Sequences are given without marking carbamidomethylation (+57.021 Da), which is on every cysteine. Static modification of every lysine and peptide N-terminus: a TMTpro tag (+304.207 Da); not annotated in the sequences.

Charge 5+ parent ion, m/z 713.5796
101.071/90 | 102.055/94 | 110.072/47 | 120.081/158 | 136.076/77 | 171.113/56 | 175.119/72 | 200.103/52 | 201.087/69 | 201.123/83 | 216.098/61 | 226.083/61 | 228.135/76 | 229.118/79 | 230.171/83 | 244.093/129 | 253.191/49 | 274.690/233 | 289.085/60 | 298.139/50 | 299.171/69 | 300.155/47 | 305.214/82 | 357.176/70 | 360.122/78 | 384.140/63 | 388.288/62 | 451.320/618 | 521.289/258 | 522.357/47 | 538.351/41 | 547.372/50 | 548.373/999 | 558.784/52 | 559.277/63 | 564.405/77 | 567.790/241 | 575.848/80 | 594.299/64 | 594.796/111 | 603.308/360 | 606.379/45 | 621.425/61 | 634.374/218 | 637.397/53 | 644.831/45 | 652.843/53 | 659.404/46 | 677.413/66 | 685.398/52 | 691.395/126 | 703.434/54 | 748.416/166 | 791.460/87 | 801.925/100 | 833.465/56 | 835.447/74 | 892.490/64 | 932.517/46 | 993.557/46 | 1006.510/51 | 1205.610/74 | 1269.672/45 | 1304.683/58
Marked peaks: 101.071 (immonium Q), 102.055 (immonium E), 171.113 (int IG), 200.103 (int QA), 201.087 (int AE), 201.123 (int DL-CO), 216.098 (int TN), 228.135 (int VQ), 229.118 (int DL), 244.093 (int QD), 274.690 (y2++), 299.171 (int QAV), 300.155 (int EIG), 305.214 (tag ion), 357.176 (int IQD), 451.320 (y1+), 521.289 (b2+), 548.373 (y2+), 606.379 (a3+), 634.374 (b3+), 659.404 (y3-H2O+), 677.413 (y3+), 691.395 (b4+), 748.416 (b5+), 791.460 (y4+), 835.447 (b6+), 993.557 (y6+), 1006.510 (b8+), 1205.610 (b10+), 1304.683 (b11+)
Plausible peptides:
#1 SEIGGSGNQAVVQAIQDLEGIAETTNEPK	very strong, 99%
Formula: C139[13C]14H253N37[15N]4O55; Explained intensity: 61%; Cleavages seen: 13 of 28; Stretches of unproven order: S1-E2, G7-N8, Q9-A10, V12-E23

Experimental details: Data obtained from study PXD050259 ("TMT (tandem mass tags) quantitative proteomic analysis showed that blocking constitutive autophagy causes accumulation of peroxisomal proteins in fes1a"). Material from Arabidopsis thaliana was analysed. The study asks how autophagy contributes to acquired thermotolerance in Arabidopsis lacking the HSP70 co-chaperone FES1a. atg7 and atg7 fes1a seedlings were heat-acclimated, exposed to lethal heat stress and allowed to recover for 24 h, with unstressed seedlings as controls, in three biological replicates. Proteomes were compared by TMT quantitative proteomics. Recorded for this sample: material: seedlings; medium: MS solid medium. The peptides come from proteins digested with trypsin. How were the spectra acquired? On Q Exactive HF, using HCD.